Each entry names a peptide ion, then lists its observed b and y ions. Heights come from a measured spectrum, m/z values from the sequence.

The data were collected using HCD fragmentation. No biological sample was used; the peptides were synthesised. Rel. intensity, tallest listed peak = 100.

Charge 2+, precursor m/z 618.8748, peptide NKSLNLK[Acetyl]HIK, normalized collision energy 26
147.113; 9 y1
243.145; 31 b2
260.197; 11 y2
330.177; 8 b3
397.256; 12 y3
443.261; 7 b4
489.280; 17 b8^2
497.806; 4 y8^2
545.822; 23 b9^2
557.304; 2 b5
561.853; 18 y9^2
567.361; 17 y4
670.388; 4 b6
680.445; 7 y5
794.488; 22 y6
840.494; 7 b7
907.572; 24 y7
977.553; 14 b8
994.604; 100 y8
1090.637; 8 b9

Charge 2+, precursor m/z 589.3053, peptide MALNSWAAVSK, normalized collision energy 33
147.113; 11 y1
203.085; 100 b2
234.145; 39 y2
316.169; 21 b3
333.213; 21 y3
404.250; 28 y4
430.212; 3 b4
475.287; 37 y5
488.267; 2 y9^2
661.367; 29 y6
748.399; 54 y7
862.442; 71 y8
975.526; 39 y9
1046.563; 24 y10

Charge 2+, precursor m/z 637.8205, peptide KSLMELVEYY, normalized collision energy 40
182.081; 100 y1
216.134; 3 b2
329.218; 7 b3
345.145; 37 y2
460.259; 9 b4
589.301; 25 b5
702.385; 41 b6
801.454; 27 b7
930.496; 17 b8
1093.560; 1 b9

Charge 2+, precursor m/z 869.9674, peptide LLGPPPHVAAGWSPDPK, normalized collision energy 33
147.113; 9 y1
227.175; 3 b2
244.166; 100 y2
284.197; 6 b3
381.250; 1 b4
456.245; 10 y4
478.302; 3 b5
543.277; 5 y5
631.320; 3 y12^2
679.846; 11 y13^2
712.414; 7 b7
728.373; 10 y14^2
756.883; 12 y15^2
786.378; 4 y7
811.482; 10 b8
813.425; 3 y16^2
857.415; 3 y8
882.520; 4 b9
928.452; 9 y9
953.557; 3 b10
1010.578; 3 b11
1027.521; 5 y10
1164.580; 4 y11
1196.657; 6 b12
1261.632; 11 y12
1283.690; 6 b13
1358.685; 12 y13
1495.769; 14 b15

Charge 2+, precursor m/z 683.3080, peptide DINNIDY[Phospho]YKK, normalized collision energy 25
147.113; 11 y1
229.118; 28 b2
275.208; 4 y2
343.161; 18 b3
438.271; 7 y3
457.204; 33 b4
512.231; 6 y7^2
569.252; 100 y8^2
570.288; 21 b5
625.794; 20 y9^2
681.301; 19 y4
685.315; 4 b6
796.328; 84 y5
909.412; 34 y6
928.345; 3 b7
1023.455; 29 y7
1091.408; 2 b8
1137.498; 34 y8

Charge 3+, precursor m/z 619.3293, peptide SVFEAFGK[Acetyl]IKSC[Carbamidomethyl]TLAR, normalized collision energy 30
175.119; 4 y1
187.108; 16 b2
334.176; 3 b3
474.768; 2 y8^2
559.821; 5 y9^2
588.332; 24 y10^2
618.835; 6 b11^2
620.318; 3 y5
661.866; 34 y11^2
697.385; 67 y12^2
707.350; 11 y6
761.906; 36 y13^2
835.445; 100 y7
948.530; 8 y8
1175.656; 4 y10

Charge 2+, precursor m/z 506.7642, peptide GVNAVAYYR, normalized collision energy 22
157.097; 19 b2
175.119; 1 y1
271.140; 25 b3
338.182; 6 y2
342.177; 39 b4
428.719; 16 y7^2
441.246; 18 b5
501.246; 25 y3
512.283; 6 b6
572.283; 100 y4
671.351; 64 y5
675.346; 2 b7
742.388; 27 y6
856.431; 48 y7